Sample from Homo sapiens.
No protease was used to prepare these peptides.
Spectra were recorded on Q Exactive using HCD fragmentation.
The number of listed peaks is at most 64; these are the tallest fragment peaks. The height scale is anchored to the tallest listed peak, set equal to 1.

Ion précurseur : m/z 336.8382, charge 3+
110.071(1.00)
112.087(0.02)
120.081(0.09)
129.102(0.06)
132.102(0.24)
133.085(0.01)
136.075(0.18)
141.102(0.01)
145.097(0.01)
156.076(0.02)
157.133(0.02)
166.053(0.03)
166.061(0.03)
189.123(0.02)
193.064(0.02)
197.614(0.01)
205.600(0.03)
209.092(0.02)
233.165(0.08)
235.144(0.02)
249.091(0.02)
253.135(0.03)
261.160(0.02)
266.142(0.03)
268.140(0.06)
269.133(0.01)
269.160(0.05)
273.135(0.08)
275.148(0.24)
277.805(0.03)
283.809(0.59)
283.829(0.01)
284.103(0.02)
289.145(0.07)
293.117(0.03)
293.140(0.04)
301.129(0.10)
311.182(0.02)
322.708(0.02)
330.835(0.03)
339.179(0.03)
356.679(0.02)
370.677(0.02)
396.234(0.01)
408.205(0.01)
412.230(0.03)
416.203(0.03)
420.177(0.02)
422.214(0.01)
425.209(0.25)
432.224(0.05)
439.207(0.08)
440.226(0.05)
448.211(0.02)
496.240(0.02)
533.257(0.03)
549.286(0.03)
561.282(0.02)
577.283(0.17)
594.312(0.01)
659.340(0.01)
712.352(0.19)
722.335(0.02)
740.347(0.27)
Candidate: [Gln->pyro-Glu]-QRATHYHL [99%]
Modified residues: cyclisation to pyroglutamate on the N-terminus
Formula: C45H65N15O12
Protein match: E3 ubiquitin-protein ligase RNF213 (RNF213, Q63HN8)
Residues: 1206-1213
Observed mass: 1007.493 Da
Peak labels: imm(H) at 110.071 | imm(R-NH3) at 112.087 | y(1) at 132.102 | imm(Y) at 136.075 | b(2) at 268.140 | y(2) at 269.160 | internal HY-CO at 273.135 | b(5)^2 at 289.145 | internal HY at 301.129 | a(3) at 311.182 | prec-H2O^3 at 330.835 | b(3) at 339.179 | b(6)^2 at 370.677 | a(4) at 412.230 | b(4)-H2O at 422.214 | y(3) at 432.224 | b(7)^2 at 439.207 | b(4) at 440.226 | a(5) at 549.286 | b(5) at 577.283 | a(6) at 712.352 | b(6)-H2O at 722.335 | b(6) at 740.347